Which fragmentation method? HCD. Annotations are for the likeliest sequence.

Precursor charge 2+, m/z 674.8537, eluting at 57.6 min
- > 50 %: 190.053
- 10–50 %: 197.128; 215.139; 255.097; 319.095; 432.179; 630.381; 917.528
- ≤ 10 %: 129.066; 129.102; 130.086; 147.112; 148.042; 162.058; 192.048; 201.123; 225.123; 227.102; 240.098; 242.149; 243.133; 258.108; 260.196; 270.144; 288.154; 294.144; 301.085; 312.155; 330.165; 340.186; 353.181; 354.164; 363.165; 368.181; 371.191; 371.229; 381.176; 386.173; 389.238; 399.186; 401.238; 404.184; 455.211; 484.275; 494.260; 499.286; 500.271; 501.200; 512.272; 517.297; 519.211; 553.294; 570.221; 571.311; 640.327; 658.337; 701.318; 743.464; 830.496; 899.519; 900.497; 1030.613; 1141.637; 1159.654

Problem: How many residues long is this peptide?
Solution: Its length is 11 residues.

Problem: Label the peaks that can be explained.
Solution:
mz,ion
147.112,y1
260.196,y2
389.238,y3
517.297,y4
630.381,y5
743.464,y6
830.496,y7
917.528,y8
1030.613,y9
1159.654,y10
190.053,b1
319.095,b2
432.179,b3
519.211,b4
129.102,y1-H2O
130.086,y1-NH3
371.229,y3-H2O
499.286,y4-H2O
500.271,y4-NH3
899.519,y8-H2O
900.497,y8-NH3
1141.637,y10-H2O
255.097,b2-CH4SO
301.085,b2-H2O
368.181,b3-CH4SO
455.211,b4-CH4SO
501.200,b4-H2O
701.318,b6-H2O
162.058,a1
404.184,a3
201.123,internal IS
215.139,internal EI-CO
225.123,internal EI-H2O
240.098,internal QE-H2O
242.149,internal LQ
243.133,internal EI
258.108,internal QE
270.144,internal ISS-H2O
288.154,internal ISS
312.155,internal EIS-H2O
330.165,internal EIS
353.181,internal LQE-H2O
371.191,internal LQE
401.238,internal ISSI
484.275,internal ILQE

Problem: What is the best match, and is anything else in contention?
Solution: [Acetyl]-M[Oxidation]EISSILQELK [secure]